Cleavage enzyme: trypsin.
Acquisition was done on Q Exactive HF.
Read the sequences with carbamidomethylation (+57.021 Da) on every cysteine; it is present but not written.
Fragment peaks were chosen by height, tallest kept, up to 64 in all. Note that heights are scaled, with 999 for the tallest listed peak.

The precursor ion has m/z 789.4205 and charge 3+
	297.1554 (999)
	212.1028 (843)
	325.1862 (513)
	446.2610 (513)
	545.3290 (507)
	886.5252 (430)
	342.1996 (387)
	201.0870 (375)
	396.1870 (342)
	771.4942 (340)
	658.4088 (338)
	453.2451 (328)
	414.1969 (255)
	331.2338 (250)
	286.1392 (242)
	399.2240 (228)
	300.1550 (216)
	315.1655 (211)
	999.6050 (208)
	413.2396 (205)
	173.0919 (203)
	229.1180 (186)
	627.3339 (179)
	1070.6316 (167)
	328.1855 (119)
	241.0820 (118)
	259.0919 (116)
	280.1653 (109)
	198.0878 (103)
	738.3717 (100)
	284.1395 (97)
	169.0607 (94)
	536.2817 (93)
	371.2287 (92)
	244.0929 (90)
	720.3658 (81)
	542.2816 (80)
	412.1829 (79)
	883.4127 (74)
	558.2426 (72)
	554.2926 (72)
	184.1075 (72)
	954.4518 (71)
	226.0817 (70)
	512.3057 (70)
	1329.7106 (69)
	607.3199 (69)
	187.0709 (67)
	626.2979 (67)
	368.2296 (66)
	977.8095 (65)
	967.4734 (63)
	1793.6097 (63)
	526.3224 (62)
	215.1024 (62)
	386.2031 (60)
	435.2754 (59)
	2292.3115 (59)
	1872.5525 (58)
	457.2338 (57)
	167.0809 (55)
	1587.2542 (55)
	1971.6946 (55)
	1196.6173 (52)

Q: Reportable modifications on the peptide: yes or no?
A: No.

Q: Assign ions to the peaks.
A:
331.23: y3
446.26: y4
545.33: y5
658.41: y6
771.49: y7
886.53: y8
999.61: y9
1070.63: y10
187.07: b2
244.09: b3
414.20: b5
738.37: b8
967.47: b10
169.06: b2-H2O
226.08: b3-H2O
396.19: b5-H2O
720.37: b8-H2O
386.20: a5
286.14: VDA internal
300.16: ALD internal
325.19: PNI internal
328.19: IVD internal
342.20: LDL internal
399.22: IVDA internal
413.24: ALDL internal
453.25: PNIQ internal
554.29: PNIQT internal

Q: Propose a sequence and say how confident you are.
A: EGGVAPNIQTAEEALDLIVDAIK (confident)

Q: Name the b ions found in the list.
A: b2, b3, b5, b8 and b10.

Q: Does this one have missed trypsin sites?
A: Zero missed sites.

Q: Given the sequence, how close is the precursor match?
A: The mass error is +0.8 ppm, as the calculated m/z is 789.4198.